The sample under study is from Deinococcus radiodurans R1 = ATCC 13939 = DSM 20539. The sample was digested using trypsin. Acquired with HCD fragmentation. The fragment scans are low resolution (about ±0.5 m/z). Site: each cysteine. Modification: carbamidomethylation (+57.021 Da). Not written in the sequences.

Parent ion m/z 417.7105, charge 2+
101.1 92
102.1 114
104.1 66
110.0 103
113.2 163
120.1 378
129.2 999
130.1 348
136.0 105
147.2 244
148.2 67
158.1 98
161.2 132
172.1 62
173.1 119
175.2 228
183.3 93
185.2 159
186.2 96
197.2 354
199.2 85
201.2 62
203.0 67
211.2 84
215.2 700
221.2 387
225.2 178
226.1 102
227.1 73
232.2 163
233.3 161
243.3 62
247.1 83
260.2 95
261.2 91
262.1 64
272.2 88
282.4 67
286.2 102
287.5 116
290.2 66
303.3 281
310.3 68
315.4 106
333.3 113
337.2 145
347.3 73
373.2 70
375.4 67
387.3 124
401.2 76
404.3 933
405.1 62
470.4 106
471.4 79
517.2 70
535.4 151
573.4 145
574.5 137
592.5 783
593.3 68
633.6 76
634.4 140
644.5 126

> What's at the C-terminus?
Arginine [R].

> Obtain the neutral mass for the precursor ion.
(m/z − 1.00728) × 2 = 833.406 Da.

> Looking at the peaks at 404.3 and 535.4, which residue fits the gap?
Here the gap is 131.1, a match for methionine (M) with its residue mass of 131.0.

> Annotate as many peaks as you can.
102.1 [a1+] | 104.1 [imm. M] | 175.2 [y1+] | 215.2 [a2+] | 225.2 [b2-H2O+] | 232.2 [y2+] | 243.3 [b2+] | 272.2 [a3+] | 286.2 [y3-NH3+] | 303.3 [y3+] | 387.3 [y4-NH3+] | 404.3 [y4+] | 535.4 [y5+] | 592.5 [y6+] | 593.3 [y6+ isotope]

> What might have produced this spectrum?
ELGMTAGR
Probability: 99%

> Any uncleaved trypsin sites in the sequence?
Missed cleavages: none.

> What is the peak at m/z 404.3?
The peak at m/z 404.3 is the ion y4+, which here means the last 4 residues (TAGR), charge 1+.

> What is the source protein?
RNA helicase (DR_0335, Q9RXH8), residues 122 to 129.

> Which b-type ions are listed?
b2.